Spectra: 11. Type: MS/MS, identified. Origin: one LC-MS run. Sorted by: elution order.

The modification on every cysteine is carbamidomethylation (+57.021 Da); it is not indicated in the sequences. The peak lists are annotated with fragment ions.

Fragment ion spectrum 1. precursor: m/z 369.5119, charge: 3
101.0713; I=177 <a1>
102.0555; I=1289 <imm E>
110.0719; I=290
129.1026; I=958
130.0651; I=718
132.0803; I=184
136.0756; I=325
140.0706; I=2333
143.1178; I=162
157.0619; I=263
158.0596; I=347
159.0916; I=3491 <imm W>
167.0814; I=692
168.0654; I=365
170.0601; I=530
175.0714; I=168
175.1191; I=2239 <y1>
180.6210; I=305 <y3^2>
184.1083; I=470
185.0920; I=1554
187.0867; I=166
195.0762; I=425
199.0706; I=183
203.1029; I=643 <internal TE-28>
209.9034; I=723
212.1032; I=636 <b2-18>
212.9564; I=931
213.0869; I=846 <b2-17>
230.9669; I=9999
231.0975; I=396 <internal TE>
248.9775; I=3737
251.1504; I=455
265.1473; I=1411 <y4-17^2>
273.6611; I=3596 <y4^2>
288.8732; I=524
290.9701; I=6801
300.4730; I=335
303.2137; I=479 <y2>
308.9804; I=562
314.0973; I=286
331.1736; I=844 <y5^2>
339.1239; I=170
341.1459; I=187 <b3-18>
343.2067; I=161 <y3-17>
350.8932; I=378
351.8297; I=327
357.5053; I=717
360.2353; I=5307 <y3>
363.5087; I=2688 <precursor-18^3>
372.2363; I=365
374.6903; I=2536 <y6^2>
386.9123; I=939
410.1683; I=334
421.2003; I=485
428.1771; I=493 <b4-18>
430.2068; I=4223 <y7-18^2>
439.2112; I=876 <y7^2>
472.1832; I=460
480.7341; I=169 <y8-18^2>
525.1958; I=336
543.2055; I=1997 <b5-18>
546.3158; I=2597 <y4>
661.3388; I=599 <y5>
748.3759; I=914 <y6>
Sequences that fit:
1. QTESDWGKR	almost certain

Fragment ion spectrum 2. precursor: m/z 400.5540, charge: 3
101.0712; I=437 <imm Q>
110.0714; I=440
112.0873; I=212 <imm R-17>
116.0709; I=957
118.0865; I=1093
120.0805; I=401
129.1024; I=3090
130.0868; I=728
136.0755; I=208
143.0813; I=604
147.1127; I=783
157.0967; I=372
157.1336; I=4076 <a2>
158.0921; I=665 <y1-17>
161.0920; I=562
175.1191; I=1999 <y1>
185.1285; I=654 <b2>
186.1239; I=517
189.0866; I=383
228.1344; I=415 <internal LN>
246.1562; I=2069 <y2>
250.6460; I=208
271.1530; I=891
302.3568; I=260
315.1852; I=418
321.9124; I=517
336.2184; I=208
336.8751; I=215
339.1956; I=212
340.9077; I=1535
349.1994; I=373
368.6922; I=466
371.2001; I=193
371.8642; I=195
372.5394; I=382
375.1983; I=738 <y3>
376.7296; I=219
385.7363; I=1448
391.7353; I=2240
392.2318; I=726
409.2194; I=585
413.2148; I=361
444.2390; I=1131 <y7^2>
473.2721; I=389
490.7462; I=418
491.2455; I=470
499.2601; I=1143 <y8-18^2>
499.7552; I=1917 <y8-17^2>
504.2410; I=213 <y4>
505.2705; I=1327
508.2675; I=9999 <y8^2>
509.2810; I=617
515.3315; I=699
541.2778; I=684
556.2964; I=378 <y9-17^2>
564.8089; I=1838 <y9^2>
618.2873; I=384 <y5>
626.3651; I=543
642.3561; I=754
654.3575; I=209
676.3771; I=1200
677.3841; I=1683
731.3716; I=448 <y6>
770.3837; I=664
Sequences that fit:
1. ALQRLNEEAR	almost certain

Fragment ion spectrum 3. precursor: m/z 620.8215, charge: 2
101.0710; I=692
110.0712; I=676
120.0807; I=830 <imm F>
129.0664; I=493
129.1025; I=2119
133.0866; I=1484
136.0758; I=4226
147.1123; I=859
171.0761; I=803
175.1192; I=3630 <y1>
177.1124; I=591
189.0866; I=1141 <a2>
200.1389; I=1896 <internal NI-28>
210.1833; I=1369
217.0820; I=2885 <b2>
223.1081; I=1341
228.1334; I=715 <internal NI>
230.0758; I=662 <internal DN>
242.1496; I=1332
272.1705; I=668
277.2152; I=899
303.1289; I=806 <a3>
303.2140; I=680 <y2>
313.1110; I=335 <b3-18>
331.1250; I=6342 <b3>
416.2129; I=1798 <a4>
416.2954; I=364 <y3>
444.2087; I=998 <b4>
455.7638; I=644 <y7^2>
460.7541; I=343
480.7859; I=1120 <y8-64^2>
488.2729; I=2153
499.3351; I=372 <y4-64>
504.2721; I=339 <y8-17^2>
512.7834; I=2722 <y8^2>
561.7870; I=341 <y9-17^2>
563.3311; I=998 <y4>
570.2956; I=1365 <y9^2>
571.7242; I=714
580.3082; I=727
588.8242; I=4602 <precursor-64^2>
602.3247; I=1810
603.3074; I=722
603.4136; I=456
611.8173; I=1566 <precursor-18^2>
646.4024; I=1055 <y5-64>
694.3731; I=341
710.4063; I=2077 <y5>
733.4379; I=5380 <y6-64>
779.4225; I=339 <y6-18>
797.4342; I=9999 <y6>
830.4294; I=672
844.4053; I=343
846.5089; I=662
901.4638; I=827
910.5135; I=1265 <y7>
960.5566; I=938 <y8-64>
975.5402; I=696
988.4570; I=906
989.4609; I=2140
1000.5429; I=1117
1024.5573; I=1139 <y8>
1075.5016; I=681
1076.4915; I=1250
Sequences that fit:
1. TDNISFM[Oxidation]LKR	almost certain

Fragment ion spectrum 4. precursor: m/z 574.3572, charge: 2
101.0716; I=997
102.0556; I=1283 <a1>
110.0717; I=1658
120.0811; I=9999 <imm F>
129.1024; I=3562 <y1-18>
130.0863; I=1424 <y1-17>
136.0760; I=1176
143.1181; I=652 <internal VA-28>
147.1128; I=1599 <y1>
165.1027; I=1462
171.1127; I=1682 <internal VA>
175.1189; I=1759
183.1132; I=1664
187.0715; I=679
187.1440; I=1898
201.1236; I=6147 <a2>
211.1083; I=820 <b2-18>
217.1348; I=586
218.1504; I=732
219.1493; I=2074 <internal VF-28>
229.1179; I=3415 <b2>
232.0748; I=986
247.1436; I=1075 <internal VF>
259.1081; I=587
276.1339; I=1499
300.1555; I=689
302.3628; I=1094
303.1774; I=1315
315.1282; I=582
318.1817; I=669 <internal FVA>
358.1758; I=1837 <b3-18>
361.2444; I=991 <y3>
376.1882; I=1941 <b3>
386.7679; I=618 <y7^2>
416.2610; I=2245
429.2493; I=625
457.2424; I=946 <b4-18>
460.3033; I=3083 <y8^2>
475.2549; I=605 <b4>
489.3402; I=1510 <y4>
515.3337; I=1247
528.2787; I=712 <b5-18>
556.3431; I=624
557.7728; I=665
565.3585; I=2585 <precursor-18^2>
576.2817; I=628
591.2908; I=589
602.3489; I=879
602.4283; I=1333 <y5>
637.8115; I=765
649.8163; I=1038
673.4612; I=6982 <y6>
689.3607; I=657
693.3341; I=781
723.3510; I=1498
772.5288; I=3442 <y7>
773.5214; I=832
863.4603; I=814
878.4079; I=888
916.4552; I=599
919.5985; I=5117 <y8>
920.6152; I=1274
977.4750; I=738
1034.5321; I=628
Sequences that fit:
1. EVFVAIKTLK	almost certain

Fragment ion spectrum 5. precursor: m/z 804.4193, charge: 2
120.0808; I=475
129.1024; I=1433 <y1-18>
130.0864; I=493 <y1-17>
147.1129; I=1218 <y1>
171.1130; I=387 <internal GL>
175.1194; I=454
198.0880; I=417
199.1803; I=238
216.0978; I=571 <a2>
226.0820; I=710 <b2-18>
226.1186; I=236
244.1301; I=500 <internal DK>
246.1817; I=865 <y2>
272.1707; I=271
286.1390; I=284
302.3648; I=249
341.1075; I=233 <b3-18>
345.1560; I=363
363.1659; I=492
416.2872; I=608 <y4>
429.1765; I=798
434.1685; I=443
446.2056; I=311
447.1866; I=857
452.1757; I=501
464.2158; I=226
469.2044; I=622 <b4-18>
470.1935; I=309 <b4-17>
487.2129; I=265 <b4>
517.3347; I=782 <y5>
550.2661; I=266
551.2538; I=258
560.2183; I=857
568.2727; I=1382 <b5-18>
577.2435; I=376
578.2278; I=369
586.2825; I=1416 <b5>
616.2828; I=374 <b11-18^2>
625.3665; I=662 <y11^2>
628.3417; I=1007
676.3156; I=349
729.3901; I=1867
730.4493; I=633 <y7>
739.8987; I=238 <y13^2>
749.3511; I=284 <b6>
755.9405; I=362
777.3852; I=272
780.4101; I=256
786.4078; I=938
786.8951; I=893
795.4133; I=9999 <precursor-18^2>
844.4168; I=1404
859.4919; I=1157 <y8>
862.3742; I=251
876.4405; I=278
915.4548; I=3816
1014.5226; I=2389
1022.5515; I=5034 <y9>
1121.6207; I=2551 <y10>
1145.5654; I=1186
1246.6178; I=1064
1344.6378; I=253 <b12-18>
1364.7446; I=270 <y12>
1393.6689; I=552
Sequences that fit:
1. [Acetyl]-SNDKVYENVTGLVK	almost certain

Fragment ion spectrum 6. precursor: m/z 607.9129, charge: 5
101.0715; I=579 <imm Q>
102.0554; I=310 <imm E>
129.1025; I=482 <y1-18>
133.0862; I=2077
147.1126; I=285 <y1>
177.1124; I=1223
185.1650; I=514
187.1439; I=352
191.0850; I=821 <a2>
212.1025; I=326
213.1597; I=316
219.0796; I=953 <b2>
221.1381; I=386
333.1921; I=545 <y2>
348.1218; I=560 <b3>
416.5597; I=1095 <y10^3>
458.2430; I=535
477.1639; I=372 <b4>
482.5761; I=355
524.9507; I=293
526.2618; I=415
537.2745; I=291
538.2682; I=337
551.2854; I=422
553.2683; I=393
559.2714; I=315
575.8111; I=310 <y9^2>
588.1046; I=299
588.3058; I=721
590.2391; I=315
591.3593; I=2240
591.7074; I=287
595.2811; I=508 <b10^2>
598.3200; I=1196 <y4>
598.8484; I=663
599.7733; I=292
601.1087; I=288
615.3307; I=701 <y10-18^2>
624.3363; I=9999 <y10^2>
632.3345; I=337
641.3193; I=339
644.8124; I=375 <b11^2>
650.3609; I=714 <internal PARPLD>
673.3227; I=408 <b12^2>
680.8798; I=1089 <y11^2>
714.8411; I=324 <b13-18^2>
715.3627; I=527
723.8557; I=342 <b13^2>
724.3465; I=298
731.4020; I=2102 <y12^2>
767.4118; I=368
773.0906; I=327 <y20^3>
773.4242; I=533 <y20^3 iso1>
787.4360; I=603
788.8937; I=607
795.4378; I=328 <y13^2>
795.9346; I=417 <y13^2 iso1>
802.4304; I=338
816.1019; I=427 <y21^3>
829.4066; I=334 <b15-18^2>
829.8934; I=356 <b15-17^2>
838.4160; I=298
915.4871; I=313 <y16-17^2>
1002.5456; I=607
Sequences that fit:
1. M[Oxidation]AEELESLRNVGTQTLPARPLDHQWK	almost certain

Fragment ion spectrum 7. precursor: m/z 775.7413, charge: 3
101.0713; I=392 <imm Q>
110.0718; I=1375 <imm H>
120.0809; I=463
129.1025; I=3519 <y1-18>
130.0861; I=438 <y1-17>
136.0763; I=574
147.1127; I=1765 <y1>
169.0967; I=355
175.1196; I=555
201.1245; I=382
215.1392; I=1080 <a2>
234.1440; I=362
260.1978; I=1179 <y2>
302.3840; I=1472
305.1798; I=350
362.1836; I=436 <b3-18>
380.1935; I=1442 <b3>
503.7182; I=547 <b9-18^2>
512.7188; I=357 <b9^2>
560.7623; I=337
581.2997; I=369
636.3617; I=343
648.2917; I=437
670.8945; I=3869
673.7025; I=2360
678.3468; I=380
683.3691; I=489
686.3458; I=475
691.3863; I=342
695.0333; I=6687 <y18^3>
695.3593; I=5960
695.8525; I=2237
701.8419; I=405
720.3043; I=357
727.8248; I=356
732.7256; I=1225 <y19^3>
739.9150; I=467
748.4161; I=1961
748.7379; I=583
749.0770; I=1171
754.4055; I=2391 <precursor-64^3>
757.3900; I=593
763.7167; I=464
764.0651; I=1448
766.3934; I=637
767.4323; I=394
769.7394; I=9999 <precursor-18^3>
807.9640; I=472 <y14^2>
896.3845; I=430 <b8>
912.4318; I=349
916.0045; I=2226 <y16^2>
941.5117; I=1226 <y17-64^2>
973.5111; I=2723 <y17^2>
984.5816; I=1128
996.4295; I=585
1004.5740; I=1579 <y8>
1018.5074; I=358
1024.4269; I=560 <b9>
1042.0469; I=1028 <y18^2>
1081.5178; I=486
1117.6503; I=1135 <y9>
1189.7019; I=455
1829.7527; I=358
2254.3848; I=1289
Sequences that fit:
1. ELHDSEGQQLALNKEIM[Oxidation]ILK	almost certain

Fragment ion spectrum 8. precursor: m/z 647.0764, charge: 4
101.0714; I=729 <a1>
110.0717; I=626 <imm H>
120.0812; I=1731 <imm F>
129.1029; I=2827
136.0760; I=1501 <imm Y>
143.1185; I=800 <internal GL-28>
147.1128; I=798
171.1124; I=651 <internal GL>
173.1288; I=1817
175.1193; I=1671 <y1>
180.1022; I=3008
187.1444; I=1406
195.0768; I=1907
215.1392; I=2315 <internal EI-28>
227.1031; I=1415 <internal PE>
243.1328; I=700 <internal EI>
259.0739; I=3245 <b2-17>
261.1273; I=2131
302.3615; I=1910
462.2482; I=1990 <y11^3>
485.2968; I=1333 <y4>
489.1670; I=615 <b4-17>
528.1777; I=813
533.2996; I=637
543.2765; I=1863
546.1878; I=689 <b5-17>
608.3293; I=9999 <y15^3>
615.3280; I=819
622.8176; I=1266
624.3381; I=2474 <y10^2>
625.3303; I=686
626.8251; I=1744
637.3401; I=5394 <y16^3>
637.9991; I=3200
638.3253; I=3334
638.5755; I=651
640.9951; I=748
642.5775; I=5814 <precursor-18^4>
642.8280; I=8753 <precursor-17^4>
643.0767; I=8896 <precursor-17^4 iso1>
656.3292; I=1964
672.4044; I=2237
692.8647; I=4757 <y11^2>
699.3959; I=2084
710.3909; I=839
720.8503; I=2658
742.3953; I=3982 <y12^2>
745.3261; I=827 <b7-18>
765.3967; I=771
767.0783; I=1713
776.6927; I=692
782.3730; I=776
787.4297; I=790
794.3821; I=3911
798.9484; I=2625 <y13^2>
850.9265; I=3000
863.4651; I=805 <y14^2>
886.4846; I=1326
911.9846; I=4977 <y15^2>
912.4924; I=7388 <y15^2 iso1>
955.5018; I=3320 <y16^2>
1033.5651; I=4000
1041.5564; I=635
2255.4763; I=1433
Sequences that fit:
1. QM[Oxidation]ETGLSPEIVHFNLYPQPGRR	highly likely

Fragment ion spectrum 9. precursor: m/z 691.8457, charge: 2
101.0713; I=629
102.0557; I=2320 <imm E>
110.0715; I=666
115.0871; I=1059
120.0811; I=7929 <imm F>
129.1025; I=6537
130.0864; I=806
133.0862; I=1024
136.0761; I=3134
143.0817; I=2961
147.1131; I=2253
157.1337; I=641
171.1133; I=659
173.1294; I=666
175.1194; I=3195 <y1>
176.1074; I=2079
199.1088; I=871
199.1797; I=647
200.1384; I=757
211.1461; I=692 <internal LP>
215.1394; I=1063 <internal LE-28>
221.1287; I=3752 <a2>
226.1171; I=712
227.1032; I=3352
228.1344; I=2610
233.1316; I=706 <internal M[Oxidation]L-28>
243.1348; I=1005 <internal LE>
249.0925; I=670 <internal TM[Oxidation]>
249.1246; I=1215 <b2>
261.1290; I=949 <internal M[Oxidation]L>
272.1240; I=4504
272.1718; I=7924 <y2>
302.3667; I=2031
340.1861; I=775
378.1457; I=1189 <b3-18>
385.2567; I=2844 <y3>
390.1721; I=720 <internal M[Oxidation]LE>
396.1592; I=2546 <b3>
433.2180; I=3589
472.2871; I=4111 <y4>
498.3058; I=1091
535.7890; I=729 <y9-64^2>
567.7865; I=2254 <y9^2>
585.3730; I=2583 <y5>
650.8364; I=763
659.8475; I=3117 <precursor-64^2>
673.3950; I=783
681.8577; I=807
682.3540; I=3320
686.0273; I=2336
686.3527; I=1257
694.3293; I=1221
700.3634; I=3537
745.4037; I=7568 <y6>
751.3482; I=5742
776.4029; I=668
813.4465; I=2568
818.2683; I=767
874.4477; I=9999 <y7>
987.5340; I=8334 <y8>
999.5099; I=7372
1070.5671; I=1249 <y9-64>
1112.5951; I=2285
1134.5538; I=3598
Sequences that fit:
1. FTM[Oxidation]LECLSLPR	almost certain

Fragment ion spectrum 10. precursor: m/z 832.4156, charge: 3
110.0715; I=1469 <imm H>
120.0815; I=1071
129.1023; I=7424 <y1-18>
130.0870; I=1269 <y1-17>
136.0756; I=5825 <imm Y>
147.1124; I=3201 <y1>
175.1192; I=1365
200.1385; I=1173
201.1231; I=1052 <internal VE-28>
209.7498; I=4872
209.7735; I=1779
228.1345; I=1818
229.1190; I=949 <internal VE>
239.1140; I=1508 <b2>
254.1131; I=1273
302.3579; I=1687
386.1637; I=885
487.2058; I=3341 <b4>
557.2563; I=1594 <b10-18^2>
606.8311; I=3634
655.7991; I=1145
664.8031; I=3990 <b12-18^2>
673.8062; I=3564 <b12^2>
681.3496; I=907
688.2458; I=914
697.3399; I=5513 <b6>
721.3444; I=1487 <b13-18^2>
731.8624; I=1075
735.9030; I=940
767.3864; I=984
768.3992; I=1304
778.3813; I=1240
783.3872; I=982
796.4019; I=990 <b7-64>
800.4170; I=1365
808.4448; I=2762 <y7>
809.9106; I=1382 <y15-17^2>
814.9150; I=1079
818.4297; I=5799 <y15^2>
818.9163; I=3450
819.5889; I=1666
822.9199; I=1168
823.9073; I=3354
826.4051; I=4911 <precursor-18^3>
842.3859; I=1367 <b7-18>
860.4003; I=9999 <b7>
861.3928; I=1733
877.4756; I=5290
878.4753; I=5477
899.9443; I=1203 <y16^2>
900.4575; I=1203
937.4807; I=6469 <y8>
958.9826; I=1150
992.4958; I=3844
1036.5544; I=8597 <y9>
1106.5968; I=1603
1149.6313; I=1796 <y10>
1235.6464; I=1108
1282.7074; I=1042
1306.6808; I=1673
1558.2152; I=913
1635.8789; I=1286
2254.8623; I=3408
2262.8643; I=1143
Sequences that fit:
1. HTM[Oxidation]TPIYPSSNTLVEMTLGMKK	highly likely

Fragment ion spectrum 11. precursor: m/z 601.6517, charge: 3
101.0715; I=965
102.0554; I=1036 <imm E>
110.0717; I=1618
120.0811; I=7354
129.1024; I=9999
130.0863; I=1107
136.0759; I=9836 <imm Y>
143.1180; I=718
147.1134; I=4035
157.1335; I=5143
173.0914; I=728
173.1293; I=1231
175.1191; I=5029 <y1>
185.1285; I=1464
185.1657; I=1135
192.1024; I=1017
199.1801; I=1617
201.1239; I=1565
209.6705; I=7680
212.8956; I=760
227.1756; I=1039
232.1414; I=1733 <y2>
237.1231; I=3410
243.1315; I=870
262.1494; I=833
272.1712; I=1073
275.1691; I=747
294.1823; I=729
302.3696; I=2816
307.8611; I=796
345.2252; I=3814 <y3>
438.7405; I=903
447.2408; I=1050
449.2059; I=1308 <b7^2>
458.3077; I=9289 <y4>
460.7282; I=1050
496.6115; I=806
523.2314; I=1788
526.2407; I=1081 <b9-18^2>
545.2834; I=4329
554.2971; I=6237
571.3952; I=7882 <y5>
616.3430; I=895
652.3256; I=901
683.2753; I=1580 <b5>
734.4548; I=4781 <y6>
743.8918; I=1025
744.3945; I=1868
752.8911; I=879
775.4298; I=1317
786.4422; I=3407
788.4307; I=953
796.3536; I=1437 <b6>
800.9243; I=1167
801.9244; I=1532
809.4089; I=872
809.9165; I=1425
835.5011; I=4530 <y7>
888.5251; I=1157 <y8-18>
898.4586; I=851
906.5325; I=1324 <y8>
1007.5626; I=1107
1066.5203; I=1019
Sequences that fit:
1. M[Oxidation]KYDEITATYLLLGR	almost certain

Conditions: Organism of origin: Homo sapiens. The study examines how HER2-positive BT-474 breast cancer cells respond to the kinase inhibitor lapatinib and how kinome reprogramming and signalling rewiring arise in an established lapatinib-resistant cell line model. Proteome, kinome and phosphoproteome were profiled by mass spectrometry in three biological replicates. The sample: material: cultured breast cancer cells. The peptides come from proteins digested with trypsin. Fragmentation: HCD.